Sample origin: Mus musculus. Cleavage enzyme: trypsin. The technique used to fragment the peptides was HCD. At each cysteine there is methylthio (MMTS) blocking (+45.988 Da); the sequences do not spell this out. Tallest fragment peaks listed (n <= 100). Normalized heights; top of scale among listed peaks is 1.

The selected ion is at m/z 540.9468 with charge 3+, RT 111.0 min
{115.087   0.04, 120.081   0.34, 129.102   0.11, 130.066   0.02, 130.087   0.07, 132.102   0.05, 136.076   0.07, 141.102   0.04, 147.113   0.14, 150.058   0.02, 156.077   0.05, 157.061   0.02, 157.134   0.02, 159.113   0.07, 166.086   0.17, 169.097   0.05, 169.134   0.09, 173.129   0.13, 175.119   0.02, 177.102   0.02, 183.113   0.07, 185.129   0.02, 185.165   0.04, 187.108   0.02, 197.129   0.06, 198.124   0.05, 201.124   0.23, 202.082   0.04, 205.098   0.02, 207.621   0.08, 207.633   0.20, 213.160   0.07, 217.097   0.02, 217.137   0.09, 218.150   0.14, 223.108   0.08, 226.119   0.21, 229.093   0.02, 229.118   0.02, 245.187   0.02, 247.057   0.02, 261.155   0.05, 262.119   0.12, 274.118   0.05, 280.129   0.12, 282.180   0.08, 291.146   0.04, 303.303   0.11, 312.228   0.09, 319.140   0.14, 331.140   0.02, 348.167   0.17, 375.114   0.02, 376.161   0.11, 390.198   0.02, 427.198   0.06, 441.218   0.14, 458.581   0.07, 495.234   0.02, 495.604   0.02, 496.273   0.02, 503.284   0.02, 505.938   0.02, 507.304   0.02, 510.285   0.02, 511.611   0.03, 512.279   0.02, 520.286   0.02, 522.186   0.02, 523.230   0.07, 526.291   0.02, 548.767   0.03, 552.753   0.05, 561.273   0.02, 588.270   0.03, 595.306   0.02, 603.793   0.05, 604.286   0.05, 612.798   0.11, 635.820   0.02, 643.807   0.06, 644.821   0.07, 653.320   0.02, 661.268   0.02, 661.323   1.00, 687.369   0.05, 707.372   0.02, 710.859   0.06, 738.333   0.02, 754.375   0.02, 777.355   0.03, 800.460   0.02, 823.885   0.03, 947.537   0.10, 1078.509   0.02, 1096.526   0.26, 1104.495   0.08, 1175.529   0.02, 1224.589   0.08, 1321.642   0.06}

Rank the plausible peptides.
{"LSVPQCFVRPTEAK": "confident, 99%"}

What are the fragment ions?
imm. F	120.081
y1-18	129.102
y1-17	130.087
y1	147.113
internal SV-28	159.113
internal SV-18	169.097
internal VP-28	169.134
a2	173.129
b2-18	183.113
internal SV	187.108
internal VP	197.129
internal PQ-28	198.124
b2	201.124
y2	218.150
internal PQ	226.119
b3-18	282.180
internal PQC	375.114
y11^3	441.218
internal PQCF	522.186
y9^2	548.767
y10-18^2	603.793
y10-17^2	604.286
y10^2	612.798
y11^2	661.323
y12^2	710.859
y13^2	754.375
internal PQCFVR	777.355
y7	800.460
y8	947.537
y9-18	1078.509
y9	1096.526
y10	1224.589
y11	1321.642